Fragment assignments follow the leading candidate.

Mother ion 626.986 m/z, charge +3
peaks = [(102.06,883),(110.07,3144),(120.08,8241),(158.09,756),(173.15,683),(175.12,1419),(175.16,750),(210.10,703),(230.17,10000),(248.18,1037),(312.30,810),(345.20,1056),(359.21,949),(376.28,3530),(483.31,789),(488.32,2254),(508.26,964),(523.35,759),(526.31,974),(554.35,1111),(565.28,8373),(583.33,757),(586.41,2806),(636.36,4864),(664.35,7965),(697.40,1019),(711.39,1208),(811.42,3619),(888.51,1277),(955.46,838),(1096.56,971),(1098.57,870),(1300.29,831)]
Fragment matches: 175.12: y1 +R | 526.31: y4 +HTL | 583.33: y5 +G | 711.39: y6 +Q | 955.46: y8 +ED | 345.20: b1 +[+229.1629]-D | 508.26: b2 +Y | 565.28: b3 +G | 664.35: b4 +V | 811.42: b5 +F | 158.09: y1-NH3 | 636.36: a4 | 102.06: E immonium | 110.07: H immonium | 120.08: F immonium | 230.17: tag ion
Rank 1: [+229.1629]-DYGVFLEDQGHTLR
Est. probability: 99%
Modifications: a TMT 6/10/11-plex tag on the N-terminus | Elemental formula: C81[13C]4H128N21[15N]O26 | Calculated monoisotopic mass: 1877.9475 Da | Share of listed intensity explained: 72% | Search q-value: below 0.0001 | Organism: Danio rerio | Observed mass: 1877.936 Da | Order not shown by the fragments: E7-D8, H11-L13

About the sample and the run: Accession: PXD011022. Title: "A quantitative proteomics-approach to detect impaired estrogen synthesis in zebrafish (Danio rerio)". organism=Danio rerio. Tissue homogenized in urea/thiourea/CHAPS/TEAB; TCEP reduction, iodoacetamide alkylation, overnight trypsin digestion; TMT-6plex labelling and pooling; nanoLC gradient 5–95% acetonitrile, data-dependent acquisition on Q Exactive. Recorded for this sample: material: testis; time: 21 days exposure. Digestion was done with trypsin. The spectra were recorded on Q Exactive.